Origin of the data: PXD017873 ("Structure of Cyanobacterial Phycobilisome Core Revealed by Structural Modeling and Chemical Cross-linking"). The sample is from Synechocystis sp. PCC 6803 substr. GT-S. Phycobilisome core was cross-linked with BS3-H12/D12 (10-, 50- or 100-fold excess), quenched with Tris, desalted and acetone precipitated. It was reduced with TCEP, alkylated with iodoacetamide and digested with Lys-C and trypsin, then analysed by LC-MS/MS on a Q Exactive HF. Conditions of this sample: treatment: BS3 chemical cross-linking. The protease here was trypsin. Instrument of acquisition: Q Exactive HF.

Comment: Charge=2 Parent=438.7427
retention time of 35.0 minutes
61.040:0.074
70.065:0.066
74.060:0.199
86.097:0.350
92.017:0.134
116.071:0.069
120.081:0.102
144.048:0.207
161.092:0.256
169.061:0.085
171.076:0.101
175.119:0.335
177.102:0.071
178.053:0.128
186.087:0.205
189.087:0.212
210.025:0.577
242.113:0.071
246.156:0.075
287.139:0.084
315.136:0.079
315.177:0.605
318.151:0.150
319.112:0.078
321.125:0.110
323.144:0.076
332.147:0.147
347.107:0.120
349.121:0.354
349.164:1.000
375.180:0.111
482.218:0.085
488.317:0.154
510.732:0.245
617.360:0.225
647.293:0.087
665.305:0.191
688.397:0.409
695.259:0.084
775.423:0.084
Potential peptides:
1. TSAESLLR | very high
Mods: none
Monoisotopic mass: 875.4712 Da
Error: -0.5 ppm
Explained intensity: 31%
Cleavages seen: 5 of 7
Observed mass: 875.471 Da
Peak labels:
74.060  a1
86.097  immonium L/I
161.092  a2
171.076  b2-18
175.119  y1
189.087  b2
242.113  b3-18
488.317  y4
617.360  y5
688.397  y6
775.423  y7